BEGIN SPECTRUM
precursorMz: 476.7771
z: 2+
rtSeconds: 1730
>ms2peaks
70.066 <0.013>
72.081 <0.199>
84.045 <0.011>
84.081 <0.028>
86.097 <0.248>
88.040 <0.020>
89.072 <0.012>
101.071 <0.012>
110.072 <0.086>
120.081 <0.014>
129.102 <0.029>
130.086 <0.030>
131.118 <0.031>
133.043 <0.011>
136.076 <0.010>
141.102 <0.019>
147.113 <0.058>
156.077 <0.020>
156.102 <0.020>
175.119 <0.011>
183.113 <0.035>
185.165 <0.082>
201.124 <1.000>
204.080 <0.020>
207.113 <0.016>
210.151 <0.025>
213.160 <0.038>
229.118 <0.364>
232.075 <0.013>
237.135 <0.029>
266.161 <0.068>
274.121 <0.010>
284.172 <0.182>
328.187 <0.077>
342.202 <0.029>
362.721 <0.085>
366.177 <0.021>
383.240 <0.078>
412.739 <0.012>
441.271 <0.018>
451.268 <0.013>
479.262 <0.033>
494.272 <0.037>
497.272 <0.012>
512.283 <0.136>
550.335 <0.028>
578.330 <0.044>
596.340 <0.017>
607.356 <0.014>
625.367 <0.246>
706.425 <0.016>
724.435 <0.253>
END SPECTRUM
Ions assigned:
72.081,V immonium
84.045,E-H2O immonium
84.081,K-NH3 immonium
86.097,L/I immonium
88.040,a1
110.072,H immonium
129.102,y1-H2O
130.086,y1-NH3
147.113,y1
185.165,internal IV-CO
201.124,a2
213.160,internal IV
229.118,b2
237.135,internal VH
266.161,y2-H2O
284.172,y2
328.187,b3
342.202,internal VIE
362.721,y6^2
366.177,internal EVH
383.240,y3
441.271,b4
479.262,internal IEVH
494.272,y4-H2O
512.283,y4
607.356,y5-H2O
625.367,y5
706.425,y6-H2O
724.435,y6
Interpretation: DIVIEVHK
Estimated probability: 99%
Mods: none; Calculated monoisotopic mass: 951.5389 Da; Error: +0.8 ppm; Protein match: 3-isopropylmalate dehydrogenase (leuB3, Q0K8H0); Position in protein: 202-209; Observed mass: 951.540 Da; Order taken from the database: D1-I2

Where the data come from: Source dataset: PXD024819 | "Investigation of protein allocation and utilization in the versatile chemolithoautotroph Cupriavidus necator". Species of origin: Cupriavidus necator H16. Sample details: strain: H16 (DSM 428); genome: GCA_000009285.2; material: whole cells; setting: chemostat steady state; medium: minimal medium, ammonium limitation (fructose carbon source); dilution rate: 0.20 per hour. Peptides were generated by digestion with trypsin. The peptide ions were fragmented by HCD; the mass spectrometer was Q Exactive HF.